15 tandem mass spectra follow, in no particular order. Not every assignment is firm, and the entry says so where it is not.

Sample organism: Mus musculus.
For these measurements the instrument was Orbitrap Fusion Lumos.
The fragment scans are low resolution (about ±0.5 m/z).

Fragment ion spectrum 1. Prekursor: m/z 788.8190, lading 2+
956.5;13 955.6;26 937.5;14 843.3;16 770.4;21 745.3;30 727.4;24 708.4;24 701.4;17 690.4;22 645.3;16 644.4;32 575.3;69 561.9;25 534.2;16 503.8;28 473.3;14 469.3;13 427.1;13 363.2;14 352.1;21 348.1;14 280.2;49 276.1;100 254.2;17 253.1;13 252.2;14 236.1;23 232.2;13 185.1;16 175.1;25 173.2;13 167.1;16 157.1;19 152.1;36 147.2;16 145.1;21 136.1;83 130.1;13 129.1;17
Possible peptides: {"TAPSS[+79.9663]PLTS[+79.9663]PSDTR": 0.65, "TAPS[+79.9663]SPLTS[+79.9663]PSDTR": 0.20}
The peaks do not settle the modification site.
Observed mass: 1575.623 Da
Peak annotations (top candidate): 276.1 [y2], 575.3 [y5], 644.4 [y6-H3PO4], 745.3 [y7-H3PO4], 955.6 [y9-H3PO4], 561.9 [y10-H3PO4++], 175.1 [y1], 145.1 [a2], 157.1 [y1-H2O], 843.3 [y7], 645.3 [y6-H3PO4 13C], 252.2 [b3-H2O], 173.2 [b2]

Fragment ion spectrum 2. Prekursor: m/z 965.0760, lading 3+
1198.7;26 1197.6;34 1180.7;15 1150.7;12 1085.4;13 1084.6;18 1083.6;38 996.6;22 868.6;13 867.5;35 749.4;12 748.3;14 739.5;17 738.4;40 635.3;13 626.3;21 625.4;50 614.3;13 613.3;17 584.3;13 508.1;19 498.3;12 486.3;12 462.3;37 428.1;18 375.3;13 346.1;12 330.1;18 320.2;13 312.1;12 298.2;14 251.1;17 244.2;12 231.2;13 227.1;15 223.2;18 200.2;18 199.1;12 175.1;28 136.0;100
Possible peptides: {"SYS[+79.9663]PSMLDYDTENLNSEEIYSSLR": 0.90}
Theoretical neutral mass: 2892.2049 Da | Observed mass: 2892.206 Da
Peak annotations: 136.0 [immonium Y], 625.4 [y5], 738.4 [y6], 1083.6 [y9], 462.3 [y4], 867.5 [y7], 1197.6 [y10], 175.1 [y1], 1198.7 [y10 13C], 996.6 [y8], 626.3 [y5 13C], 223.2 [a2], 1084.6 [y9 13C], 739.5 [y6 13C], 251.1 [b2], 1180.7 [y10-NH3], 748.3 [b7-H3PO4], 584.3 [b5-H2O], 635.3 [b6-H3PO4], 320.2 [b3-H3PO4], 375.3 [y3], 868.6 [y7 13C]

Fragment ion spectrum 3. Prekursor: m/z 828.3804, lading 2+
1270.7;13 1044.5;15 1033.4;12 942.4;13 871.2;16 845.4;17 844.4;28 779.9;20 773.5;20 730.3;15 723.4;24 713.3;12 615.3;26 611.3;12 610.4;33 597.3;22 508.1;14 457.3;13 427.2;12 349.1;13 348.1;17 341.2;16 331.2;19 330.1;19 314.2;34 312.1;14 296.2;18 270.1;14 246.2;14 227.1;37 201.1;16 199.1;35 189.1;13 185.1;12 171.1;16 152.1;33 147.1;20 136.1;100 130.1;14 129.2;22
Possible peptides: {"TSVPESIASAGTGS[+79.9663]PSK": 0.90, "TSVPESIASAGT[+79.9663]GSPSK": 0.05}
The peaks do not settle the modification site.
Theoretical neutral mass: 1654.7451 Da | Observed mass: 1654.746 Da
Peak annotations (top candidate): 314.2 [y3-NH3], 844.4 [y10-H3PO4], 615.3 [y7-H3PO4], 129.2 [y1-H2O], 773.5 [y9-H3PO4], 147.1 [y1], 331.2 [y3], 845.4 [y10-H3PO4 13C], 171.1 [b2-H2O], 871.2 [y9], 1044.5 [y12-H3PO4], 270.1 [b3-H2O], 189.1 [b2], 457.3 [y5-H3PO4], 942.4 [y10], 1270.7 [y14-H3PO4], 713.3 [y7]

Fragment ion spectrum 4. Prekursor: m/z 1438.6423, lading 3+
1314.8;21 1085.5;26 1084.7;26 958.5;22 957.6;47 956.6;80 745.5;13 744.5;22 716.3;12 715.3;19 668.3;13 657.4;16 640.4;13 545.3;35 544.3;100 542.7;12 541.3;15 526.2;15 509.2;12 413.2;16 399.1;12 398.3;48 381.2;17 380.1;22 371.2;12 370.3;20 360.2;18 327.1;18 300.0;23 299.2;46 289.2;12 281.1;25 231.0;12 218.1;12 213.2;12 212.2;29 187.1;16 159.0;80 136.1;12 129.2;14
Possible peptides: none found
Observed mass: 4312.905 Da

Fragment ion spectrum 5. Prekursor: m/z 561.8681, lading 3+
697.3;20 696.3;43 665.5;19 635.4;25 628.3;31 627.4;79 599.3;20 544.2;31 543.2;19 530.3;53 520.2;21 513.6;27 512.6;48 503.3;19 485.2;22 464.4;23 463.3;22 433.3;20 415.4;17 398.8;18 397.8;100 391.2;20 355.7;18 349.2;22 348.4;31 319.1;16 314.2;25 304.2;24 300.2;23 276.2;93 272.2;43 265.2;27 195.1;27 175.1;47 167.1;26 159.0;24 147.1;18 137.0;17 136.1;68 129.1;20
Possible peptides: {"ASVRGS[+79.9663]S[+79.9663]EDDEDTR": 0.70, "AS[+79.9663]VRGSS[+79.9663]EDDEDTR": 0.10, "AS[+79.9663]VRGS[+79.9663]SEDDEDTR": 0.10}
The peaks do not settle the modification site.
Observed mass: 1682.582 Da
Peak annotations (top candidate): 276.2 [y2], 175.1 [y1], 635.4 [y5], 159.0 [b2], 520.2 [y4], 391.2 [y3]

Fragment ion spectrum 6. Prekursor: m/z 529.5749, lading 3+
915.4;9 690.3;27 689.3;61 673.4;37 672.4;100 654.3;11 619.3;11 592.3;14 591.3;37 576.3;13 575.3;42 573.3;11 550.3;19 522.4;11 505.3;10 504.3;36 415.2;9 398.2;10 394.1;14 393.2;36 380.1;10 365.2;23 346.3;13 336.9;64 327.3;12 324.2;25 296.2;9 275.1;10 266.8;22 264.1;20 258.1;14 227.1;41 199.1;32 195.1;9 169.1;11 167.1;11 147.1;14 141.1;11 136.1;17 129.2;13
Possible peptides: {"TPS[+79.9663]PPEPEPAGTAQK": 0.90, "T[+79.9663]PSPPEPEPAGTAQK": 0.10}
The peaks do not settle the modification site.
Theoretical neutral mass: 1585.7025 Da | Observed mass: 1585.703 Da
Peak annotations (top candidate): 672.4 [y7], 336.9 [y7++], 689.3 [b6], 575.3 [y6], 591.3 [b6-H3PO4], 673.4 [y7 13C], 504.3 [y5], 199.1 [b2], 690.3 [b6 13C], 365.2 [b4-H3PO4], 258.1 [y2-NH3], 592.3 [b6-H3PO4 13C], 147.1 [y1], 346.3 [y3], 129.2 [y1-H2O], 576.3 [y6 13C], 275.1 [y2], 505.3 [y5 13C], 915.4 [b8]

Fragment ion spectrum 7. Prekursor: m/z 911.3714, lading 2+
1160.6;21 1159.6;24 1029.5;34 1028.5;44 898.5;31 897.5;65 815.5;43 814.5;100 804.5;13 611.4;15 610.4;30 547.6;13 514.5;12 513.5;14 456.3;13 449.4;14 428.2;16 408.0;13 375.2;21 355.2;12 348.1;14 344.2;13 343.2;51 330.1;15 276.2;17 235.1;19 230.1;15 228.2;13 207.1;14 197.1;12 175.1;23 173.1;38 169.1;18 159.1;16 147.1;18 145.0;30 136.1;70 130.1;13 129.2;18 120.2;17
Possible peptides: {"TAGTSFMMT[+79.9663]PY[+79.9663]VVTR": 0.95}
Theoretical neutral mass: 1820.7280 Da | Observed mass: 1820.728 Da
Peak annotations: 814.5 [y6], 897.5 [y7-H3PO4], 1028.5 [y8-H3PO4], 815.5 [y6 13C], 173.1 [b2], 1029.5 [y8-H3PO4 13C], 898.5 [y7-H3PO4 13C], 145.0 [a2], 1159.6 [y9-H3PO4], 175.1 [y1], 1160.6 [y9-H3PO4 13C], 375.2 [y3], 276.2 [y2], 120.2 [immonium F], 230.1 [b3], 449.4 [y7-H3PO4++], 456.3 [y4-H2O]

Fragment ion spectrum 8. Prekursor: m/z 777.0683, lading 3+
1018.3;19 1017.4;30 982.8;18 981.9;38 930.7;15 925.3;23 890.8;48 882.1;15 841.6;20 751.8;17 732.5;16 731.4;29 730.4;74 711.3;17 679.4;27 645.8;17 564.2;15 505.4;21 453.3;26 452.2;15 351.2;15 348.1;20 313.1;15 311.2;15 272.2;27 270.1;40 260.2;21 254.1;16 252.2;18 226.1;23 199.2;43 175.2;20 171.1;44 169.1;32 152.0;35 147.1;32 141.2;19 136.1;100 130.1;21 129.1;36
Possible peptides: unknown
Observed mass: 2328.183 Da

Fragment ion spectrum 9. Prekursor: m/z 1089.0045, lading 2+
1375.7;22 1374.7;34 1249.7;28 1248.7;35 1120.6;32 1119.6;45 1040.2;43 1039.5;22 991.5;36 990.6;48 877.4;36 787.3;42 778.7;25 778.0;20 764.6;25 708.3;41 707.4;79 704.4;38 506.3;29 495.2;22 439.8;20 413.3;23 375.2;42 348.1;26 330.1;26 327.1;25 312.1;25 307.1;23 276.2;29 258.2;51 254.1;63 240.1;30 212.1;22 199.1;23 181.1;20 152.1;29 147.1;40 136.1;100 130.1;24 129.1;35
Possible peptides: {"RPGPSPDGLLEEGS[+79.9663]PTMVEK selected as M+1": 0.98}
Theoretical neutral mass: 2174.9919 Da | Observed mass: 2175.994 Da (M+1 peak)
Peak annotations: 707.4 [b7], 254.1 [b2], 258.2 [y2-H2O], 990.6 [b10], 1119.6 [b11], 787.3 [b16-H3PO4++], 375.2 [y3], 708.3 [b7 13C], 147.1 [y1], 704.4 [y6], 877.4 [b9], 991.5 [b10 13C], 1248.7 [b12], 129.1 [a1], 1374.7 [b14-H3PO4], 1120.6 [b11 13C], 506.3 [y4], 276.2 [y2], 1249.7 [b12 13C], 764.6 [b8], 1375.7 [b14-H3PO4 13C], 495.2 [b5], 1039.5 [precursor-H3PO4++]

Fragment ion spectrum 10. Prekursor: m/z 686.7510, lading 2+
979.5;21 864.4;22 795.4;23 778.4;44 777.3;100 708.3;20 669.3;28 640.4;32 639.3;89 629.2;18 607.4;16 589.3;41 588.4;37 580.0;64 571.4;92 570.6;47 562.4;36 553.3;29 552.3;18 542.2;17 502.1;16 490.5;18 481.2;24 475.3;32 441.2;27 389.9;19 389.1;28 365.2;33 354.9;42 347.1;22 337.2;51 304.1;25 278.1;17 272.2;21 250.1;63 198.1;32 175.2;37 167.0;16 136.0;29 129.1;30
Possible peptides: {"QS[+79.9663]PSSS[+79.9663]PTHER": 0.95}
Theoretical neutral mass: 1371.4857 Da | Observed mass: 1371.487 Da
Peak annotations: 639.3 [y5], 354.9 [y6-H3PO4++], 175.2 [y1], 365.2 [a3], 198.1 [b2-H3PO4], 640.4 [y5 13C], 441.2 [y3], 304.1 [y2], 795.4 [y7-H3PO4], 979.5 [y9-H3PO4], 708.3 [y6-H3PO4], 490.5 [y9-H3PO4++ or y8++], 278.1 [b2-H2O], 542.2 [y4]

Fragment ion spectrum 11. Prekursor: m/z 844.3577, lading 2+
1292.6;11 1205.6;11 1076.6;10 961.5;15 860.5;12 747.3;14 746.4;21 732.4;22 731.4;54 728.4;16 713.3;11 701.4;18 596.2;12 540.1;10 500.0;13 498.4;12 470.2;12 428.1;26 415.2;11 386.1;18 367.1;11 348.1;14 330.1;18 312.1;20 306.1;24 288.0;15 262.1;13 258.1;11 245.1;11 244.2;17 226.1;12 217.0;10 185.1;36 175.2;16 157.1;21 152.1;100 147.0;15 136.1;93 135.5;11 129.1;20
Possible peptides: {"LALSEDTEPS[+79.9663]SSESR": 0.35, "LALSEDTEPSSS[+79.9663]ESR": 0.25, "LALSEDTEPSS[+79.9663]SESR": 0.25, "LALSEDTEPSSSES[+79.9663]R": 0.10}
The peaks do not settle the modification site.
Observed mass: 1686.701 Da
Peak annotations (top candidate): 731.4 [y7-H3PO4], 185.1 [b2], 157.1 [a2 or y1-H2O], 244.2 [y2-H2O], 175.2 [y1], 961.5 [y9-H3PO4], 262.1 [y2], 860.5 [y8-H3PO4], 1292.6 [y12-H3PO4], 415.2 [y7++], 367.1 [b4-H2O], 1205.6 [y11-H3PO4], 1076.6 [y10-H3PO4]

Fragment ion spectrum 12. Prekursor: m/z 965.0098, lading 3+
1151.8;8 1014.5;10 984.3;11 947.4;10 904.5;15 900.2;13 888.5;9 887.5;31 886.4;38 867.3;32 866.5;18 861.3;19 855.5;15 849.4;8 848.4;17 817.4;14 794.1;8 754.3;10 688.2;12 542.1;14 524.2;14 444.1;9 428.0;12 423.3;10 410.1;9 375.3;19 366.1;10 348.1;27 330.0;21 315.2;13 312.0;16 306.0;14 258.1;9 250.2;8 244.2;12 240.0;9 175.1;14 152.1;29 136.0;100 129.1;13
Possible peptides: unknown
Observed mass: 2892.008 Da

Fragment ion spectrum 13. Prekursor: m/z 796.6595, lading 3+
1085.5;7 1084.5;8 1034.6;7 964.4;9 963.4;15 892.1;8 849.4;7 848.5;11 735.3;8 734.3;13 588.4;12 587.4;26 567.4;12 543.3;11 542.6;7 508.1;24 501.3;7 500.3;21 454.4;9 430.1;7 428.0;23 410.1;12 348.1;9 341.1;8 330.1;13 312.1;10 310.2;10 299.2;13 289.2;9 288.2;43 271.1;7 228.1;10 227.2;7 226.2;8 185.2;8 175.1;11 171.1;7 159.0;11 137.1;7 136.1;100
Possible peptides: {"SASAISSDSIS[+79.9663]TS[+79.9663]ADNFSPDLR": 0.15, "SASAISSDSIS[+79.9663]T[+79.9663]SADNFSPDLR": 0.15, "SASAISSDSIST[+79.9663]S[+79.9663]ADNFSPDLR": 0.10, "SASAISS[+79.9663]DSIS[+79.9663]TSADNFSPDLR": 0.10}
The peaks do not settle the modification site.
Observed mass: 2386.957 Da
Peak annotations (top candidate): 288.2 [y2], 587.4 [y5], 500.3 [y4], 963.4 [y8], 299.2 [b4-H2O], 734.3 [y6], 588.4 [y5 13C], 159.0 [b2], 848.5 [y7], 175.1 [y1], 228.1 [b3-H2O], 964.4 [y8 13C], 430.1 [b5], 271.1 [y2-NH3], 849.4 [y7 13C], 1034.6 [y9], 501.3 [y4 13C]

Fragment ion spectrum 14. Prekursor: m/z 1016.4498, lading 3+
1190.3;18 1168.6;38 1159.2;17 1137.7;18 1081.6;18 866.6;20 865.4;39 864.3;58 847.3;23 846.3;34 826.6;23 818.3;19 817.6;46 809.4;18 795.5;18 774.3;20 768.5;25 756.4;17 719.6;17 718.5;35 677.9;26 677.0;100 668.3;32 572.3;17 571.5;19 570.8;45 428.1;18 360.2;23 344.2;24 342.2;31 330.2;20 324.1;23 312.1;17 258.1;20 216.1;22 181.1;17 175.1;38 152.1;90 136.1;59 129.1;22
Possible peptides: unidentified
Observed mass: 3046.328 Da

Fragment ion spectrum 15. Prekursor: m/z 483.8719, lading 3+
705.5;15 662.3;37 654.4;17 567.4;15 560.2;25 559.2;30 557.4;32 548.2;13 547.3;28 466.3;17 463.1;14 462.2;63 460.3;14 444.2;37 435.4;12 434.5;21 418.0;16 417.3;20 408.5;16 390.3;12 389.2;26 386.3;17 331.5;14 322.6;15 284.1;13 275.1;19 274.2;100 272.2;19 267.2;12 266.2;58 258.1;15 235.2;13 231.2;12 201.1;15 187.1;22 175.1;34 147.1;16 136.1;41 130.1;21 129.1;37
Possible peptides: {"EGSHS[+79.9663]PLDSADVR": 0.80, "EGS[+79.9663]HSPLDSADVR": 0.15}
The peaks do not settle the modification site.
Observed mass: 1448.594 Da
Peak annotations (top candidate): 274.2 [y2], 662.3 [y6], 175.1 [y1], 547.3 [y5], 389.2 [y3], 187.1 [b2], 460.3 [y4], 331.5 [y6++], 548.2 [y5 13C]